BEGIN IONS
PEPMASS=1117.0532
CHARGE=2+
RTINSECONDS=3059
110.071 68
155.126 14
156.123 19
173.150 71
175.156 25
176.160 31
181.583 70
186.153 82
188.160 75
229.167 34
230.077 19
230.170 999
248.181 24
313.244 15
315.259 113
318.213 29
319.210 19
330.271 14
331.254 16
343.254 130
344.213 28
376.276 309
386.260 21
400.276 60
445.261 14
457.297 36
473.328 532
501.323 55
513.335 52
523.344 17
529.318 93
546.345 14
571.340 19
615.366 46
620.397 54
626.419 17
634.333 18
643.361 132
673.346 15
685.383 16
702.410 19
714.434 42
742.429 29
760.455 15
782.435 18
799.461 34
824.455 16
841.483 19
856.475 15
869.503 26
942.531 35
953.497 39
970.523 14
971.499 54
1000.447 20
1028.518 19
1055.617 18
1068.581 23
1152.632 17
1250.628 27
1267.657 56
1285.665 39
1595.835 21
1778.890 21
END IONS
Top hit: (+229.16)-LGENVNDGASENSEDPK(+229.16) (high)
Modifications: a TMT 6/10/11-plex tag on the N-terminus and a TMT 6/10/11-plex tag on K17
Chemical formula: C86[13C]8H151N23[15N]2O37
Precursor mass error: +0.3 ppm
Backbone bonds with an ion: 10 of 16
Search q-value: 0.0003
Observed mass: 2232.092 Da
Order taken from the database: A9-D15
Explained peaks: cleaved tag = 230.170; y2+ = 473.328; y1+ = 376.276; b4+ = 643.361; b1+ = 343.254; a1+ = 315.259; b3+ = 529.318; b2+ = 400.276; a3+ = 501.323; b7+ = 971.499; a4+ = 615.366; a5+ = 714.434; b7-H2O+ = 953.497; b5+ = 742.429; b8+ = 1028.518; b6+ = 856.475

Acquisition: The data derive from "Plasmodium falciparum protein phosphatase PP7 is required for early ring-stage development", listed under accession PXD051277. Taxon: Plasmodium falciparum 3D7. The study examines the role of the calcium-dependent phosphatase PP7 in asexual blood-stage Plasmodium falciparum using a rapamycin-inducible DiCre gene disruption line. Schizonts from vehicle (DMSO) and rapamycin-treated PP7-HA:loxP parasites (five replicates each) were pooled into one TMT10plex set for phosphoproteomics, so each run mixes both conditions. Sample conditions: strain: 3D7 DiCre PP7-HA:loxP; material: schizonts (saponin-lysed parasite pellet); medium: RPMI 1640 with Albumax II in human erythrocytes; extract: SMOAC phosphopeptide enrichment, basic reversed-phase fractionation; tmt channels: vehicle (DMSO) vs rapamycin-induced PP7 disruption, 5 each; fraction: fraction 4. The protease here was trypsin. Setup: Orbitrap Eclipse, HCD.